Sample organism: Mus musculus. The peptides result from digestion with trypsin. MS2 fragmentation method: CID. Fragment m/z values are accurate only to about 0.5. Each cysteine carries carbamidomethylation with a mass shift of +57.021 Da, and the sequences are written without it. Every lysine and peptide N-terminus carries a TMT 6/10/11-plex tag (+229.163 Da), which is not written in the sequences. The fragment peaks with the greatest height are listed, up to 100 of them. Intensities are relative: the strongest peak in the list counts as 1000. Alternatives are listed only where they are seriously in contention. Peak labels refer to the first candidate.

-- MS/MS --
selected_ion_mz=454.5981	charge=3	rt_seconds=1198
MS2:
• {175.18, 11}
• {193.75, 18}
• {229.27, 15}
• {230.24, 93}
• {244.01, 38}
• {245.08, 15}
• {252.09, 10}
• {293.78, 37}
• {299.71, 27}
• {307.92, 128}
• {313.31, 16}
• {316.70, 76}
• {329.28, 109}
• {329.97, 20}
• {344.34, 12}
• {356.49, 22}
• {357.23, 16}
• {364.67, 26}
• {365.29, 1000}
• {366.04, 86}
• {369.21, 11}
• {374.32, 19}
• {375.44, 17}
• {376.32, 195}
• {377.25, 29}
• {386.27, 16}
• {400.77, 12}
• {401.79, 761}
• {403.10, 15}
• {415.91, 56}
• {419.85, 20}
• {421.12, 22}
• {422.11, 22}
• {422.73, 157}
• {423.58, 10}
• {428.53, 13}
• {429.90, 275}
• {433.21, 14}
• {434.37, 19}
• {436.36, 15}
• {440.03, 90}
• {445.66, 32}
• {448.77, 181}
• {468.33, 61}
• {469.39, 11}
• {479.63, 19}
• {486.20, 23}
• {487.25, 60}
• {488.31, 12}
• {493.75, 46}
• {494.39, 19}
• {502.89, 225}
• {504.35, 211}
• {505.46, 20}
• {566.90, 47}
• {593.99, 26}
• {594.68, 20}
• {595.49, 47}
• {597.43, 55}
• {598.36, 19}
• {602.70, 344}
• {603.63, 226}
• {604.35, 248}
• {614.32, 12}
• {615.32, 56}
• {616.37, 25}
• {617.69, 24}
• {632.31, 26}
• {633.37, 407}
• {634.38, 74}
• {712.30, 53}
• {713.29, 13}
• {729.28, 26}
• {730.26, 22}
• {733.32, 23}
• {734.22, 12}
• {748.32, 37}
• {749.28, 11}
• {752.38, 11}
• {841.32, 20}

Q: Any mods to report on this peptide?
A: Nope.

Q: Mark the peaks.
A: 376.32 y1+ +K; 504.35 y2+ +Q; 633.37 y3+ +E; 748.32 y4+ +D; 307.92 b3++ +RVE; 729.28 b4+ +D; 365.29 b4++; 429.90 b5++ +E; 493.75 b6++ +Q; 615.32 y3-H2O+; 468.33 b2-NH3+; 597.43 b3-NH3+; 448.77 p-H2O+++; 377.25 y1+ isotope; 469.39 b2-NH3+ isotope; 505.46 y2+ isotope; 598.36 b3-NH3+ isotope; 634.38 y3+ isotope; 749.28 y4+ isotope

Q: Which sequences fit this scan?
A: RVEDEQK (confidence 99%)

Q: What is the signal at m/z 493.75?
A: The ion at m/z 493.75 is b6++, corresponding to the first 6 residues (RVEDEQ), charge 2+.

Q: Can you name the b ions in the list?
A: b3, b4, b5 and b6.

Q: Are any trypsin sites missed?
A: Missed cleavages: 1; C-terminal to R1.